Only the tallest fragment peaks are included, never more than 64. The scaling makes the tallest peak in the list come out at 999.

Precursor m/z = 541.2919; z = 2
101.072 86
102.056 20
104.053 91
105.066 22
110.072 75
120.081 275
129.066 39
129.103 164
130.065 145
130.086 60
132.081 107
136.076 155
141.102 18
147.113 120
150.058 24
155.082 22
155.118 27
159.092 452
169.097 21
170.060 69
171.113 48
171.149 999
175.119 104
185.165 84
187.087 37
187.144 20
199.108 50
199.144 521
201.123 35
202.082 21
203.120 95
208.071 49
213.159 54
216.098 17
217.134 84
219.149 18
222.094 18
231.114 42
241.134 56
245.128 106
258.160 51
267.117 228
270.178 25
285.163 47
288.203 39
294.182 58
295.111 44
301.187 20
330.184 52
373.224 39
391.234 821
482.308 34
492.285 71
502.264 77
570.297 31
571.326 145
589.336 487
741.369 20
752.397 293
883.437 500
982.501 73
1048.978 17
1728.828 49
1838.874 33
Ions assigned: 171.149 (a2) | 391.234 (y3) | 199.144 (b2) | 883.437 (y7) | 589.336 (y5) | 752.397 (y6) | 120.081 (F immonium) | 267.117 (MY-CO internal) | 129.103 (y1-H2O) | 136.076 (Y immonium) | 571.326 (y5-H2O) | 147.113 (y1) | 245.128 (PF internal) | 104.053 (M immonium) | 217.134 (PF-CO internal) | 982.501 (y8) | 492.285 (y4) | 130.086 (y1-NH3) | 294.182 (y2) | 330.184 (b3) | 199.108 (PT internal) | 171.113 (PT-CO internal) | 295.111 (MY internal) | 373.224 (y3-H2O)
Possible sequences:
#1 VVMYPTPFK: 99%
Modifications: none
Chemical formula: C53H80N10O12S
Monoisotopic mass: 1080.5678 Da
Explained intensity: 71%
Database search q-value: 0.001
Organism: Trypanosoma brucei
Observed mass: 1080.569 Da

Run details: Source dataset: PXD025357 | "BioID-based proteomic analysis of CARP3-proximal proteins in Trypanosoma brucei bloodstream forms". The sample was sourced from Trypanosoma brucei. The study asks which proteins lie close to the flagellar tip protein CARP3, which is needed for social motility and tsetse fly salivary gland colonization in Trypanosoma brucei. Experimental condition: material: cells; time: bloodstream form. Proteins were proteolysed with trypsin. The mass spectrometer used for acquisition was Q Exactive. Note that fragments of known charge are reported as if singly charged.